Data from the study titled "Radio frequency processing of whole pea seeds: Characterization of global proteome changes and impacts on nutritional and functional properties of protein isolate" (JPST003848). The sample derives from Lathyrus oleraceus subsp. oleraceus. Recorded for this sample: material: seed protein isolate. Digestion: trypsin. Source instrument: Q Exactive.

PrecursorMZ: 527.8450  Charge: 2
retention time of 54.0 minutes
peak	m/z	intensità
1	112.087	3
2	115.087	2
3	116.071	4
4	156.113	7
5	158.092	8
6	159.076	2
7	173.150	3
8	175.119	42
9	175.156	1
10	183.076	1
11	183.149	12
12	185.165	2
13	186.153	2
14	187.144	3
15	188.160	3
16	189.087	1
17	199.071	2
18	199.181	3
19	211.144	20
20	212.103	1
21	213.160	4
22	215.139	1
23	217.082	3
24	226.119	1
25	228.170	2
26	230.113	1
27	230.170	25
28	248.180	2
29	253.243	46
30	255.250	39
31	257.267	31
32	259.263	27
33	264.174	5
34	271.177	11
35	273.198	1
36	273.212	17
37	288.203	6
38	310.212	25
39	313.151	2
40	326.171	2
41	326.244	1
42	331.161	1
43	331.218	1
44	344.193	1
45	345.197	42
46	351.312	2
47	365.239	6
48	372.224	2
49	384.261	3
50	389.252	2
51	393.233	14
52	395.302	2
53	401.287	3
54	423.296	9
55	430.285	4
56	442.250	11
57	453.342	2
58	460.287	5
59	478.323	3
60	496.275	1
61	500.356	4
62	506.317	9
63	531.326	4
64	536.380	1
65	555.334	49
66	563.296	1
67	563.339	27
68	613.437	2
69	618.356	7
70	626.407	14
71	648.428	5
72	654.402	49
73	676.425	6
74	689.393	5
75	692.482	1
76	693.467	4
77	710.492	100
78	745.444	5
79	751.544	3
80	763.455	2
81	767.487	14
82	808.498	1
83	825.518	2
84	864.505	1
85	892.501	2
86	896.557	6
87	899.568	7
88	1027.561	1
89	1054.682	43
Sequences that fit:
1. (+229.16)-DPIVILR	almost certain
Elemental formula: C46[13C]4H88N11[15N]O12
Theoretical neutral mass: 1053.6749 Da
Bond coverage: 6 of 6
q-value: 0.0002
Stretches of unproven order: none
Peak identities: 710.492 is y6, 654.402 is b4, 555.334 is b3, 1054.682 is prec, 175.119 is y1, 345.197 is b1, 230.170 is tag ion, 310.212 is int(PIV), 211.144 is int(PI), 626.407 is a4, 767.487 is b5, 183.149 is int(PI-CO), 442.250 is b2, 271.177 is y2-NH3, 423.296 is int(PIVI), 158.092 is y1-NH3, 288.203 is y2, 213.160 is int(IV), 500.356 is y4, 693.467 is y6-NH3, 384.261 is y3-NH3, 112.087 is immonium R-NH3, 401.287 is y3, 613.437 is y5, 185.165 is int(IV-CO), 536.380 is int(PIVIL), 326.244 is int(IVI)
Apparently also in the isolation window: (+229.16)-YIGLSEASAATIR, charge 3, m/z 527.63; its peaks: 389.252 is y3, 460.287 is y4, 506.317 is b2, 531.326 is y5, 563.339 is b3, 618.356 is y6, 676.425 is b4, 689.393 is y7, 763.455 is b5, 892.501 is b6